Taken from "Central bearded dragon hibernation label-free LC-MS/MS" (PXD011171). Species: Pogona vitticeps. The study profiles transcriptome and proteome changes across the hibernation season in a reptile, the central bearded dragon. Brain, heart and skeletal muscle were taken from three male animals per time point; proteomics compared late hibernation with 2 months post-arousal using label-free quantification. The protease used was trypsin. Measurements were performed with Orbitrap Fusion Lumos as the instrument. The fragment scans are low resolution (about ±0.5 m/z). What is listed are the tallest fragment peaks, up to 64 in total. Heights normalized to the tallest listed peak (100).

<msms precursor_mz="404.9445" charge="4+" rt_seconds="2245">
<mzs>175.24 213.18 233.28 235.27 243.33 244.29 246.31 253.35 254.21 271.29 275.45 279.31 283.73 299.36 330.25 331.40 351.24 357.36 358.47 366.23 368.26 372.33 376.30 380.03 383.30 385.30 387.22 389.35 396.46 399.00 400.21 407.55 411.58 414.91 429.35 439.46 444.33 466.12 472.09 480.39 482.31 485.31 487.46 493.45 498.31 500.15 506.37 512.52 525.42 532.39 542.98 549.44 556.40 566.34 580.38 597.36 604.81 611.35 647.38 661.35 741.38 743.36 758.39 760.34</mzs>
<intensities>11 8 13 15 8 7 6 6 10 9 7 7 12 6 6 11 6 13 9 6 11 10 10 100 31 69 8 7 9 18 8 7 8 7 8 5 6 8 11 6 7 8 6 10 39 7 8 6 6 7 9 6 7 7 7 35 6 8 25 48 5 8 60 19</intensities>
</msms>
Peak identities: 175.24 [y(1)], 246.31 [y(2)], 254.21 [b(2)-NH3], 271.29 [b(2)], 331.40 [y(5) 2+], 357.36 [a(3)], 366.23 [y(3)-NH3], 368.26 [b(3)-NH3], 380.03 [y(6) 2+], 383.30 [y(3)], 385.30 [b(3)], 429.35 [y(7) 2+], 482.31 [b(4)], 498.31 [y(4)], 597.36 [b(5)], 661.35 [y(5)], 758.39 [y(6)], 760.34 [b(6)]
Candidate: NRNPDYVPYDHAR (99%)
PTMs: none
Monoisotopic mass: 1615.7492 Da
Explained intensity: 57%
Precursor neutral mass: 1615.749 Da